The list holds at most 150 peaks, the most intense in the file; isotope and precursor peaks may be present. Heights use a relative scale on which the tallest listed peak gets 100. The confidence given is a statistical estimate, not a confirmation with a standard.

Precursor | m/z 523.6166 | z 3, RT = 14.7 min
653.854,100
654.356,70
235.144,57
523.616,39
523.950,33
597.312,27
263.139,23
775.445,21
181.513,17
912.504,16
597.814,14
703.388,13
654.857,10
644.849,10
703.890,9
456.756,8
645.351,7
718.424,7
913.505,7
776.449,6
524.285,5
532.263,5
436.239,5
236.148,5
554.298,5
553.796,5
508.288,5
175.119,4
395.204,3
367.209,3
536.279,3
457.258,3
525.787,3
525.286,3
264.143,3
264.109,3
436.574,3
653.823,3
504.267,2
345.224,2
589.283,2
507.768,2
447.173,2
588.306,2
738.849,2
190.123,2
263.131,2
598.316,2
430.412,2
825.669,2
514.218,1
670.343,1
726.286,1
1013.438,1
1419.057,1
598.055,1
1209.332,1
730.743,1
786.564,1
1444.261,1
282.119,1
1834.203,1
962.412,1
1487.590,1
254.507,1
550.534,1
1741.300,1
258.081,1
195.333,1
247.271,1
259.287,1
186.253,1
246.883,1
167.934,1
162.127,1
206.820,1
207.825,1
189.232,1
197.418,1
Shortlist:
  YVLSGHHGPIYGLR [0.99]
Elemental formula: C73H109N21O18
Theoretical neutral mass: 1567.8259 Da
Matched intensity: 85%
Bonds covered: 10 of 13
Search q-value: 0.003
Measured neutral mass: 1567.828 Da
Order taken from the database: G5-H6, P9-I10, G12-L13
Annotation:
175.12: y1
235.14: a2
236.15: a2 iso1
263.14: b2
264.11: internal SGH-H2O
264.14: b2 iso1
282.12: internal SGH
345.22: y3
395.20: internal LSGH
436.24: y12+++
436.57: y12+++ iso1
456.76: y8++
457.26: y8++ iso1
508.29: y4
523.62: parent+++
523.95: parent+++ iso1
524.29: parent+++ iso2
553.80: y10++
554.30: y10++ iso1
588.31: y11-H2O++
597.31: y11++
597.81: y11++ iso1
598.32: y11++ iso2
644.85: y12-H2O++
645.35: y12-H2O++ iso1
653.85: y12++
654.36: y12++ iso1
654.86: y12++ iso2
703.39: y13++
703.89: y13++ iso1
718.42: y6
775.45: y7
776.45: y7 iso1
912.50: y8
913.51: y8 iso1

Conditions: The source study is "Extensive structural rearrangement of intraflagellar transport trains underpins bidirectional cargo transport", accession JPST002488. Species sampled: Chlamydomonas reinhardtii. The sample: strain: CC-4422 (dhc1b-3, mt+); genotype: dhc1b-3 temperature-sensitive dynein-2 heavy chain mutant; material: cilia; treatment: 34 °C for 10 hours, in situ DSSO cross-linking; medium: Tris-acetate-phosphate (TAP); extract: DSSO cross-linked peptides, size exclusion chromatography fraction; fraction: SEC A2. Proteolysis was carried out with trypsin. The experiment used Orbitrap Eclipse as its mass spectrometer.